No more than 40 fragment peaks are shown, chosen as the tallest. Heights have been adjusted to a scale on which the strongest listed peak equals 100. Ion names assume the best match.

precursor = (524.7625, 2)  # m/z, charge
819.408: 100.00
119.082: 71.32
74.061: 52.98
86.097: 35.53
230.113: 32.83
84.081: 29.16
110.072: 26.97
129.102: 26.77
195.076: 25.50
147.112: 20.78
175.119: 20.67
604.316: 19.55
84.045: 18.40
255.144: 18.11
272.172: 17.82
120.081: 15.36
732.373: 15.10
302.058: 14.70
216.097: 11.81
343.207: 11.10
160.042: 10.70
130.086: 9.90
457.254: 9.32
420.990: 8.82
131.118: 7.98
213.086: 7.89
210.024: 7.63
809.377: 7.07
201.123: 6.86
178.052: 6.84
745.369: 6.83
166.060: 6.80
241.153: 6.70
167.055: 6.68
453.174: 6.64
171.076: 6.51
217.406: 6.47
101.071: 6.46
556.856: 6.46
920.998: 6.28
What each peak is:
175.119	y1+
272.172	y2+
343.207	y3+
457.254	y4+
604.316	y5+
732.373	y6+
819.408	y7+
230.113	b2+
255.144	y2-NH3+
213.086	b2-NH3+
74.061	a1+
216.097	int QS
84.045	Imm-Q-NH3
101.071	Imm-Q
120.081	Imm-F
Putative IDs:
  TQSQFNAPR, probability 0.99
Mods: none
Matched intensity: 49%
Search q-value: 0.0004
Organism: Rattus norvegicus
Neutral mass: 1047.510 Da
Cleavage: one end was not made by the enzyme
Residues the ladder does not order: T1-Q2

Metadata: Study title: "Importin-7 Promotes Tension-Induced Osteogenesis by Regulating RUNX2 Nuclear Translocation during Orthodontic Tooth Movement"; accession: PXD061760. Taxonomy: Rattus norvegicus. Digestion of the proteins employed trypsin. Instrument = Q Exactive. Fragments with a clear isotope pattern were recalculated as singly charged ions.